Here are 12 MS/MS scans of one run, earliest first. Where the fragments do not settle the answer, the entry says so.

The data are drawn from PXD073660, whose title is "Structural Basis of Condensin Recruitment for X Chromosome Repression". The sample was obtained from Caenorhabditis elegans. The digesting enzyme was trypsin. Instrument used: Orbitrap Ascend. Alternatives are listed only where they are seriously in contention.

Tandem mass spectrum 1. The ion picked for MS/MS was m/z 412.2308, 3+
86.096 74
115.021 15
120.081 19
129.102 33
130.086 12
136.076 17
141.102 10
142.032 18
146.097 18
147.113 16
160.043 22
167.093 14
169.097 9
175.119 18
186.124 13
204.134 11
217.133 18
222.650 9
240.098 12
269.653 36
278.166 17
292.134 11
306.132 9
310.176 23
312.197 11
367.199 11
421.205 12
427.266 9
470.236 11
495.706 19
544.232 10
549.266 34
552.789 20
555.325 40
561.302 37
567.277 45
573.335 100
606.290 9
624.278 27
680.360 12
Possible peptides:
#1 IK(+57.02)QQIEQYK - tentative, 60%
#2 (+57.02)-IKQQIEQYK - speculative, 15%
Positional isomers that this scan does not fully resolve.
Labelled peaks (first sequence): {"y(1)+": 147.113, "y(2)+": 310.176, "y(4)+": 567.277, "y(5)+": 680.360, "y(8)++": 561.302, "b(3)+": 427.266, "b(4)+": 555.325, "b(4)++": 278.166, "y(1)-H2O+": 129.102, "y(1)-NH3+": 130.086, "y(3)-NH3+": 421.205, "y(4)-H2O+": 549.266, "y(8)-NH3++": 552.789, "b(2)-H2O++": 141.102, "b(4)-NH3++": 269.653, "L/I immonium": 86.096, "Y immonium": 136.076}

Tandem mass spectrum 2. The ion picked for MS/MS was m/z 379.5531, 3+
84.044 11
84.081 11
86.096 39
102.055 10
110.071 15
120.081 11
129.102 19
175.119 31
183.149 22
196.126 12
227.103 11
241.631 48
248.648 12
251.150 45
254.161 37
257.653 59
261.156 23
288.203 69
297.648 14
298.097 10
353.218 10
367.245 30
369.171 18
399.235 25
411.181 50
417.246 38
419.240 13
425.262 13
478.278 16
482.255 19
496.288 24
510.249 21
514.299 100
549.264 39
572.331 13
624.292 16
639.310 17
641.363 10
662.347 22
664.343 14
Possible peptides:
#1 RPIEAN(-17.03)VINK - tentative, 45%
Labelled peaks: {"y(2)+": 261.156, "y(6)+": 641.363, "b(2)+": 254.161, "b(3)+": 367.245, "b(4)+": 496.288, "b(4)++": 248.648, "b(6)+": 664.343, "y(1)-H2O+": 129.102, "b(3)-H2O++": 175.119, "b(4)-H2O+": 478.278, "E-H2O immonium": 84.044, "K-NH3 immonium": 84.081, "L/I immonium": 86.096, "E immonium": 102.055}

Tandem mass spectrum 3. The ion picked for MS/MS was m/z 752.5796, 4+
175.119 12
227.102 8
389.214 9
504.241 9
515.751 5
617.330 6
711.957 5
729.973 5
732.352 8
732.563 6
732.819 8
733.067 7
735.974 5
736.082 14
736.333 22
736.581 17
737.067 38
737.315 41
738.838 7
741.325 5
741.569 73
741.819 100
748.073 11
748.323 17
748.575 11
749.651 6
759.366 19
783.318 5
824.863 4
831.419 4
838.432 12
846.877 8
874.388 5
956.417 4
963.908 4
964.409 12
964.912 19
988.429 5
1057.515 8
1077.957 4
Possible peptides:
#1 RALTSDDDRPYADTDSM(+15.99)PEVDLDVDR with an aluminium ion in place of three protons (+23.958 Da) (unlocalised) - tentative, 40%
Labelled peaks: {"y(1)+": 175.119, "y(3)+": 389.214, "y(4)+": 504.241, "y(5)+": 617.330, "y(6)+": 732.352, "y(7)+": 831.419, "b(7)+": 759.366, "b(8)+": 874.388, "b(9)++": 515.751, "b(13)++": 738.838, "b(15)++": 846.877, "b(17)++": 963.908, "parent-H2O++++": 748.073, "parent-NH3++++": 748.323, "parent-NH3++++ isotope": 748.575}

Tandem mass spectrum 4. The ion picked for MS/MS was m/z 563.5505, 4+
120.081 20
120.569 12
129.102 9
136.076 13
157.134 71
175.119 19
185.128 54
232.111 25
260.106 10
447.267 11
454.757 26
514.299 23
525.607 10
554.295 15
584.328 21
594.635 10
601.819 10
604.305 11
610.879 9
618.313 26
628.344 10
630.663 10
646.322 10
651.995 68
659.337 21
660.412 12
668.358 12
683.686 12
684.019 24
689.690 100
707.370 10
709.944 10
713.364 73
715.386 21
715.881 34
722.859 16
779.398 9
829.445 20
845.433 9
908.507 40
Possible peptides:
#1 LALTASHINQM(+15.99)FPNIHSK(+57.02)R - fair, 70%
Labelled peaks: {"y(1)+": 175.119, "y(3)+": 447.267, "y(4)+": 584.328, "y(7)+": 908.507, "y(7)++": 454.757, "y(11)++": 722.859, "y(12)++": 779.398, "y(14)+++": 594.635, "y(15)+++": 618.313, "y(16)+++": 651.995, "y(17)+++": 689.690, "y(18)+++": 713.364, "b(2)+": 185.128, "a(2)+": 157.134, "F immonium": 120.081}

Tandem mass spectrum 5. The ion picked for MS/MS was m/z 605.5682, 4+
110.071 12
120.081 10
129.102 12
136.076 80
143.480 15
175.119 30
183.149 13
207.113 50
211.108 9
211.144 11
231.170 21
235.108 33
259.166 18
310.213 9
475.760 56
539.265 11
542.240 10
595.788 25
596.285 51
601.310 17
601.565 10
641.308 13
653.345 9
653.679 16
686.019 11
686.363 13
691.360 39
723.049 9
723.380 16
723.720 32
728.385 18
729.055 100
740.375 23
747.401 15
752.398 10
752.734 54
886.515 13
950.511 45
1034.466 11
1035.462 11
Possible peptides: unassigned

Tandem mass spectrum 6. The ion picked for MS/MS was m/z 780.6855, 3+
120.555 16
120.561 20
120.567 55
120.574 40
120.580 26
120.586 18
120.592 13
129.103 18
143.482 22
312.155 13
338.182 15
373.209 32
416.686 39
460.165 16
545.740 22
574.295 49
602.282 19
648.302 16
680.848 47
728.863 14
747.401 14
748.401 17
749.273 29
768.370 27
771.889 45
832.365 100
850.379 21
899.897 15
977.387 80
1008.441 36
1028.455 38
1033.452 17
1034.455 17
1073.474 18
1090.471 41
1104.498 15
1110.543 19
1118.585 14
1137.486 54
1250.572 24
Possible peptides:
#1 TM(+15.99)ADNAELDIIESAWM(+31.99)QPEK - speculative, 30%
#2 TM(+15.99)ADNAELDIIESAW(+31.99)MQPEK - speculative, 10%
Positional isomers that this scan does not fully resolve.
Labelled peaks (first sequence): {"y(3)+": 373.209, "y(6)+": 850.379, "y(8)+": 1008.441, "y(9)+": 1137.486, "y(10)+": 1250.572, "b(7)+": 749.273, "b(9)+": 977.387, "b(10)+": 1090.471, "y(1)-H2O+": 129.103, "y(6)-H2O+": 832.365, "y(6)-H2O++": 416.686}

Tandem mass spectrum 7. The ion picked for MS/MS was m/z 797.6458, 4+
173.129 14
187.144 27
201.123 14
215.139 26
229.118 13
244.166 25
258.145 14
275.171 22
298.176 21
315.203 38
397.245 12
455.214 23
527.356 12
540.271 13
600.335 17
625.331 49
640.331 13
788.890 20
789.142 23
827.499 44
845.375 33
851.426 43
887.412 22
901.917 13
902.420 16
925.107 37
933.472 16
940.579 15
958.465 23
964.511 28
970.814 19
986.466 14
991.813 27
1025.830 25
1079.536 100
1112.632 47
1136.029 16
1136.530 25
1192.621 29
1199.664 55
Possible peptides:
#1 ITTVLNM(+15.99)KPEEILGMVEEAAGTKM(+31.99)YDQK - speculative, 20%
#2 ITTVLNM(+15.99)KPEEILGM(+31.99)VEEAAGTKMYDQK - speculative, 15%
Positional isomers that this scan does not fully resolve.
Labelled peaks (first sequence): {"y(2)+": 275.171, "y(15)++": 845.375, "y(16)++": 901.917, "y(17)++": 958.465, "y(20)++": 1136.029, "y(23)+++": 887.412, "y(24)+++": 925.107, "y(26)+++": 991.813, "b(2)+": 215.139, "y(2)-NH3+": 258.145, "b(3)-H2O+": 298.176, "b(4)-H2O+": 397.245, "a(2)+": 187.144, "y(16)++ isotope": 902.420, "y(20)++ isotope": 1136.530}

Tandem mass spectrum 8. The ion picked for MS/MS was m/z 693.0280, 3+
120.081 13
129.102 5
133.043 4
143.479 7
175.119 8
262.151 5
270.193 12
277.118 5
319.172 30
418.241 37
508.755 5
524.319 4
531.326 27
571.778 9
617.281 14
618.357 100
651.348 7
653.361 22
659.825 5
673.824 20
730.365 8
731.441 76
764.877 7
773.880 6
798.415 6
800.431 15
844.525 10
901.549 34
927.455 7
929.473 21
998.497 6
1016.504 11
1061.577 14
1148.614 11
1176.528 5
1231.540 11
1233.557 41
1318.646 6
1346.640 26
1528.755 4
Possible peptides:
#1 R(+28.03)IPEEFESC(+57.02)GLLSIVGSR - tentative, 50%
Labelled peaks: {"y(1)+": 175.119, "y(2)+": 262.151, "y(3)+": 319.172, "y(4)+": 418.241, "y(5)+": 531.326, "y(6)+": 618.357, "y(7)+": 731.441, "y(8)+": 844.525, "y(9)+": 901.549, "y(10)+": 1061.577, "y(11)+": 1148.614, "b(4)+": 524.319, "b(5)+": 653.361, "b(6)+": 800.431, "b(7)+": 929.473, "b(8)+": 1016.504, "b(8)++": 508.755, "b(9)+": 1176.528, "b(10)+": 1233.557, "b(10)++": 617.281, "b(11)+": 1346.640, "b(11)++": 673.824, "b(12)++": 730.365, "b(13)++": 773.880, "b(8)-H2O+": 998.497, "b(13)-H2O+": 1528.755, "b(13)-H2O++": 764.877, "a(11)+": 1318.646, "int. EF": 277.118, "F immonium": 120.081, "C(cam) immonium": 133.043}

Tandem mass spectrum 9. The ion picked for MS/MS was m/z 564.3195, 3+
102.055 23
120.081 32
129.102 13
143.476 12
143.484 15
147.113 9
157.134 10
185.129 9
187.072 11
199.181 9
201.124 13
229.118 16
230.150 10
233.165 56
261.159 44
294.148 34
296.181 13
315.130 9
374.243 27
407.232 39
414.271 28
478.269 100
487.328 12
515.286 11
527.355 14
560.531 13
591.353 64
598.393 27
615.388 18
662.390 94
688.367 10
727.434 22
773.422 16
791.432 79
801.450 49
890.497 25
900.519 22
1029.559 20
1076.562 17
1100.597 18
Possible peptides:
#1 FLILQGEVEAIALM(+15.99)K - firm, 99%
Labelled peaks: {"y(1)+": 147.113, "y(2)+": 294.148, "y(3)+": 407.232, "y(4)+": 478.269, "y(5)+": 591.353, "y(5)++": 296.181, "y(6)+": 662.390, "y(7)+": 791.432, "y(8)+": 890.497, "y(10)+": 1076.562, "b(2)+": 261.159, "b(3)+": 374.243, "b(4)+": 487.328, "b(5)+": 615.388, "b(7)+": 801.450, "b(8)+": 900.519, "b(9)+": 1029.559, "b(10)+": 1100.597, "y(1)-H2O+": 129.102, "y(2)-CH4SO+": 230.150, "y(4)-CH4SO+": 414.271, "y(5)-CH4SO+": 527.355, "y(6)-CH4SO+": 598.393, "y(7)-CH4SO+": 727.434, "y(7)-H2O+": 773.422, "a(2)+": 233.165, "int. AI-CO": 157.134, "int. AI": 185.129, "int. GE": 187.072, "int. EV-CO": 201.124, "int. EV": 229.118, "int. QGE": 315.130, "E immonium": 102.055, "F immonium": 120.081}

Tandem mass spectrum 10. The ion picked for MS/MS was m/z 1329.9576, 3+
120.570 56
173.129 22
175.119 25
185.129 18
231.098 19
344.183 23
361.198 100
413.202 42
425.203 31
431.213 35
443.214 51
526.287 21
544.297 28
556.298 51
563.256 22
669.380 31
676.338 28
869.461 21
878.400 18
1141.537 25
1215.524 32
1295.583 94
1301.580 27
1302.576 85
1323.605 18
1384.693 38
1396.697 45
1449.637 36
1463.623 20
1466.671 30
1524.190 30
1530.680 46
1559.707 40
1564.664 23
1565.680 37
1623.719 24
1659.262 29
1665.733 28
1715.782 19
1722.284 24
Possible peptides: unassigned

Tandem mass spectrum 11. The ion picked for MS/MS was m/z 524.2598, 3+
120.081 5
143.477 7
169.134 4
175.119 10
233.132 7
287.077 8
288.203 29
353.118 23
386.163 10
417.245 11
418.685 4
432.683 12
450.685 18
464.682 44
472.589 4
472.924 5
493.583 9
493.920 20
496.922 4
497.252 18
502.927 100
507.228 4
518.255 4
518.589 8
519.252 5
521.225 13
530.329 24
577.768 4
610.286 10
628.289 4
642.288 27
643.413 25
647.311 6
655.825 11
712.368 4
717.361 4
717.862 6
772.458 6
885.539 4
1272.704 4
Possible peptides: no peptide assigned

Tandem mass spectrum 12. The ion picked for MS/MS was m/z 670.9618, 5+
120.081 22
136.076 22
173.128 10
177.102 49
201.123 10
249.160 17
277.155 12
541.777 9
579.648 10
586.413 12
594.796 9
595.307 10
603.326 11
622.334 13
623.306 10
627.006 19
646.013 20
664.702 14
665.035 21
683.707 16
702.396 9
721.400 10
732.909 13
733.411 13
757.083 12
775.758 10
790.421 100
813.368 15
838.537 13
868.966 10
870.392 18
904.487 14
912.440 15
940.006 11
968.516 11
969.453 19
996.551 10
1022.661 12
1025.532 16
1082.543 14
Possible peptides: unidentified